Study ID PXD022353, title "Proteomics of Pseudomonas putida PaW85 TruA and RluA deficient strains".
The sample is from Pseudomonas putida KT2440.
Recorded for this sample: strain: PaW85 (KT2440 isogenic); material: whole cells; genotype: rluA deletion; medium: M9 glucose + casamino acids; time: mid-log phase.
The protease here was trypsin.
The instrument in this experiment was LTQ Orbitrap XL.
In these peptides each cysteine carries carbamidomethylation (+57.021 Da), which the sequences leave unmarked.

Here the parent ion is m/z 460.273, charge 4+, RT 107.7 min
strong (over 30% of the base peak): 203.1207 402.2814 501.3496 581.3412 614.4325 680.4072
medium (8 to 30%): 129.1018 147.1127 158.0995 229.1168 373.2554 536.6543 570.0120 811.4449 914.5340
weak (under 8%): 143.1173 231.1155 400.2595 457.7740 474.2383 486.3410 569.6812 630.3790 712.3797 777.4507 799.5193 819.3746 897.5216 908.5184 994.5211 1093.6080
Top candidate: MVERPVVIDGQIVVRK
Estimated confidence: almost certain
Runners-up: n/a
Chemical formula: C81H144N24O22S
Calculated mass: 1837.0608 Da
Backbone bonds with an ion: 10 of 15
Assignments: y1 (147.1127), y3 (402.2814), y4 (501.3496), y5 (614.4325), y7 (799.5193), y7^2 (400.2595), y8 (914.5340), y8^2 (457.7740), y14^3 (536.6543), y15^3 (569.6812), b2 (231.1155), b6 (712.3797), b7 (811.4449), y1-H2O (129.1018), y8-NH3 (897.5216), a2 (203.1207), int. VE (229.1168), y15^3 iso1 (570.0120)